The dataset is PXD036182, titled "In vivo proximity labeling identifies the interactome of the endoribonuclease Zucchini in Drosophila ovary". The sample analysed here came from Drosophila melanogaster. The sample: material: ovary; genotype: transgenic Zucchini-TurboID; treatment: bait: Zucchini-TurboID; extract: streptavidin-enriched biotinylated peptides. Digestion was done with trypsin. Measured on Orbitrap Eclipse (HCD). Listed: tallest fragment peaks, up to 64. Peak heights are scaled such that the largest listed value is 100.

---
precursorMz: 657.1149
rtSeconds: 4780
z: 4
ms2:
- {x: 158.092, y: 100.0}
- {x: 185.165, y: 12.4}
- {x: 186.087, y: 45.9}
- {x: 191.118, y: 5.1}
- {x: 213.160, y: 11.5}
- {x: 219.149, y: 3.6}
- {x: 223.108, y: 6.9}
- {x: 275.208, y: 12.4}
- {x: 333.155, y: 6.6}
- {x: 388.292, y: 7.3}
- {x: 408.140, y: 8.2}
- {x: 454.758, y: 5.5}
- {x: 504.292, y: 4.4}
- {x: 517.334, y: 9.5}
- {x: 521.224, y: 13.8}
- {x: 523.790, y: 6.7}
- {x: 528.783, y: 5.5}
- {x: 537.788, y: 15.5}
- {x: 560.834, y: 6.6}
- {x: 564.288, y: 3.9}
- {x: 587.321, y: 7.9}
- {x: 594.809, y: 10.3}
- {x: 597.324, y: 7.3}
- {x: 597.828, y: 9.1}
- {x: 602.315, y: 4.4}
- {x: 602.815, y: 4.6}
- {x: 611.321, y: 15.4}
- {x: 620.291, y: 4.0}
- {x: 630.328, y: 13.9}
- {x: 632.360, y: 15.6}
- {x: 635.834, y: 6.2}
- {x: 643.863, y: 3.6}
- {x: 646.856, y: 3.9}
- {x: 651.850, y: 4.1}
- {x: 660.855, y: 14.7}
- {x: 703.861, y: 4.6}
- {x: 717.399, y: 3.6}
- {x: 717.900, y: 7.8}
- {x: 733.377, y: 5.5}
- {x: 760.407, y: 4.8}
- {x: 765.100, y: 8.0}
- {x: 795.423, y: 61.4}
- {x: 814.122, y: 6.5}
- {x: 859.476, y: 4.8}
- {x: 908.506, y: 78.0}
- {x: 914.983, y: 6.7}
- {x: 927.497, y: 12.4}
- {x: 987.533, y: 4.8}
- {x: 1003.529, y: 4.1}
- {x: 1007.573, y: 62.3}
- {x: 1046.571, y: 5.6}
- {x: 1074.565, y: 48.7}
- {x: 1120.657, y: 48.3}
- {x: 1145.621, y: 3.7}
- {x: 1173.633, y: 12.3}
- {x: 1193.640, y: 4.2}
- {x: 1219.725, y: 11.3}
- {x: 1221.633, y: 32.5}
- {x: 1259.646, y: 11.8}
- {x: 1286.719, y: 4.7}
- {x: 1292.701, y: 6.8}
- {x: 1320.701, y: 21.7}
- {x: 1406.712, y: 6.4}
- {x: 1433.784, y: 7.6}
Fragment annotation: a2 (158.09); y7 (908.51); y8 (1007.57); y6 (795.42); b10 (1074.57); y9 (1120.66); b2 (186.09); y5 (632.36); b10^2 (537.79); b13^2 (630.33); int(LYDE) (521.22); int(VL-28) (185.17); y2 (275.21); b13 (1259.65); int(VL) (213.16); y10 (1219.73); b12^2 (594.81); y4 (517.33); int(YDE) (408.14); y21^3 (765.10); y3 (388.29); b3 (333.16); y9^2 (560.83); y22^3 (814.12); b14 (1406.71); a10 (1046.57); y7^2 (454.76); b10-18^2 (528.78); b17^2 (859.48); b14^2 (703.86); y8^2 (504.29)
Candidate sequences:
- (cam)-GAFSNILRGTGGAFVLVLYDEIKK: 65%
- anything else: 35%
Measured neutral mass: 2624.430 Da